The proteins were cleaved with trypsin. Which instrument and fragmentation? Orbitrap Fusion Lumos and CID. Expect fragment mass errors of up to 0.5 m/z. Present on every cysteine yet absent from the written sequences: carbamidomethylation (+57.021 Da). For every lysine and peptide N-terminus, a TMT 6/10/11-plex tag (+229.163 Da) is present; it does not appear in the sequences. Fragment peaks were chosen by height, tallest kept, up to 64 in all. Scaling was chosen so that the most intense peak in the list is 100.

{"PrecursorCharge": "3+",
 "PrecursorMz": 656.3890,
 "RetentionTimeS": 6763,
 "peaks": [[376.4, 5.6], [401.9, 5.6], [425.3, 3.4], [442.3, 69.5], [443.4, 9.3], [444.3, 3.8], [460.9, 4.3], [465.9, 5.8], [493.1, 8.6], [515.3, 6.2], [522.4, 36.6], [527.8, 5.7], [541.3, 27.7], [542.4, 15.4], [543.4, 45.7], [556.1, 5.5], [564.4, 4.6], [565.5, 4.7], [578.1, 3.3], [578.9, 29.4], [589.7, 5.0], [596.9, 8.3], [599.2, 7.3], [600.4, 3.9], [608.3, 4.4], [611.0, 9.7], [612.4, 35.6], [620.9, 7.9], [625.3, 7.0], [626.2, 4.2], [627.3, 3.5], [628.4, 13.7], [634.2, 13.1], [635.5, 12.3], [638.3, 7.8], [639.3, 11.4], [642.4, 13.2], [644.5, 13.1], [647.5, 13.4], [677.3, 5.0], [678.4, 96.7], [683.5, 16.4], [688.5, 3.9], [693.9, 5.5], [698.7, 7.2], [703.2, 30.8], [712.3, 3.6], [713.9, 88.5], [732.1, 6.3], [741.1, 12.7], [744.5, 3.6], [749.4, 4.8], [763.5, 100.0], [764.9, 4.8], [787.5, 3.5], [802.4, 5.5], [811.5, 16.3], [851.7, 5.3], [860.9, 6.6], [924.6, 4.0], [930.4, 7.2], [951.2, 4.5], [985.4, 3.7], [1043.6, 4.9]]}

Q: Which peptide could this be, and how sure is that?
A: AVDSTVQILQAAVPVAR, 99%

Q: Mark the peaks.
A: {"b13++": 763.5, "b11++": 678.4, "b12++": 713.9, "y4": 442.3, "b8++": 522.4, "y6": 612.4, "b9++": 578.9, "y5": 541.3, "y7 or y13++": 683.5, "y8": 811.5, "b10-H2O++": 634.2, "y4 M+1": 443.4, "b3": 515.3, "b6": 802.4, "b8": 1043.6, "y9": 924.6, "y4-NH3": 425.3}

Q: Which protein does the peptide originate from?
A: Probable D-lactate dehydrogenase, mitochondrial (Ldhd, Q7TNG8), residues 259 to 275.

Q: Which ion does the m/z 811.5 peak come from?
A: It is y8 at m/z 811.5: the last 8 residues (QAAVPVAR), charge 1+.

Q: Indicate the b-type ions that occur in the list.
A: b3, b6, b8, b9, b11, b12 and b13.

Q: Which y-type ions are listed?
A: y4, y5, y6, y8 and y9.